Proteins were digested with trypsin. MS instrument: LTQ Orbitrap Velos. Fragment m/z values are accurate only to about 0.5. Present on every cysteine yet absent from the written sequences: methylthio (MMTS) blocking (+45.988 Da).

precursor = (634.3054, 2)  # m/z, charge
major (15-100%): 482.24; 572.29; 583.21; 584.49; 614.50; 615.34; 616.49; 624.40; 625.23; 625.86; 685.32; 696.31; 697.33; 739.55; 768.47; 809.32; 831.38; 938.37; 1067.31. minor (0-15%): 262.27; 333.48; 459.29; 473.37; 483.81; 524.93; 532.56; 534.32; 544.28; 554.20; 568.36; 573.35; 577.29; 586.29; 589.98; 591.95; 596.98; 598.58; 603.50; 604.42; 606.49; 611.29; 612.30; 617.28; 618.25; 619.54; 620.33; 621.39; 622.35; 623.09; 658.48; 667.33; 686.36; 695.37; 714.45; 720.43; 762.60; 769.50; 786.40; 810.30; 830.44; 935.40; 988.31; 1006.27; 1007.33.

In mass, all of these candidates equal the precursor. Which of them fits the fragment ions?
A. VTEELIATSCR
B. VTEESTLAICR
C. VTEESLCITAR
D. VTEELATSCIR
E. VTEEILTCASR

E, which is VTEEILTCASR. The b and y ions that match come to 10 for A, 8 for B, 6 for C, 10 for D and 16 for E.

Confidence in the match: 0.99
Peak assignments: 262.27 [y2]; 482.24 [y4]; 583.21 [y5]; 696.31 [y6]; 809.32 [y7]; 938.37 [y8]; 534.32 [y9++]; 459.29 [b4]; 572.29 [b5]; 685.32 [b6]; 786.40 [b7]; 935.40 [b8]; 554.20 [b5-H2O]; 667.33 [b6-H2O]; 768.47 [b7-H2O]; 544.28 [a5]; 625.23 [precursor-H2O++]; 573.35 [b5 isotope]; 686.36 [b6 isotope]; 697.33 [y6 isotope]; 769.50 [b7-H2O isotope]; 810.30 [y7 isotope]